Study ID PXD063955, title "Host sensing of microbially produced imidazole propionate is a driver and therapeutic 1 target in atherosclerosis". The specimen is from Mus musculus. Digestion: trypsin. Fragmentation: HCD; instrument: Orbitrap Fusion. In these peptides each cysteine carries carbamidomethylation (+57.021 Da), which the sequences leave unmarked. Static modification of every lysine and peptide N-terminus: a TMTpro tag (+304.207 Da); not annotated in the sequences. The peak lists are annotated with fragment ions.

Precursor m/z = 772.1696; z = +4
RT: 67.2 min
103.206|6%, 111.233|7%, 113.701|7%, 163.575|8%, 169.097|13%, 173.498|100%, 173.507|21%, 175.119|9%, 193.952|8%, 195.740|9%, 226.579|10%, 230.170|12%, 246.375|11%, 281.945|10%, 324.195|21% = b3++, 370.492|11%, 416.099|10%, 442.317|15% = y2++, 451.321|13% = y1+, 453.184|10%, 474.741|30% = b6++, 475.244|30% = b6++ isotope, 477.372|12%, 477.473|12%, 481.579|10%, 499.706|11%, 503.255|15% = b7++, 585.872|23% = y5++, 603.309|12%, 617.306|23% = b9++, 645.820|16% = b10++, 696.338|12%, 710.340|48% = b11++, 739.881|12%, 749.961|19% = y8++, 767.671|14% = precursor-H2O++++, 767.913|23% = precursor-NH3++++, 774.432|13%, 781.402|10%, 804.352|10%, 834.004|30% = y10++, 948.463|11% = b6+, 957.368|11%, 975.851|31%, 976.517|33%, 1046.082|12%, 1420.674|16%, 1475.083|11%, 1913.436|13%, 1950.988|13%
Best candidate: RADGEDGVEGEPASLQTADKK
Est. probability: 0.99
PTMs: only the fixed ones
Chemical formula: C112[13C]21H220N30[15N]6O46
Monoisotopic mass: 3084.6509 Da
Precursor error: -0.5 ppm
Intensity explained: 39%
Bonds covered: 10 of 20
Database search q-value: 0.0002
Source protein: Remodeling and spacing factor 1 (Rsf1, E9PWW9)
Location: 803-823
Observed mass: 3084.649 Da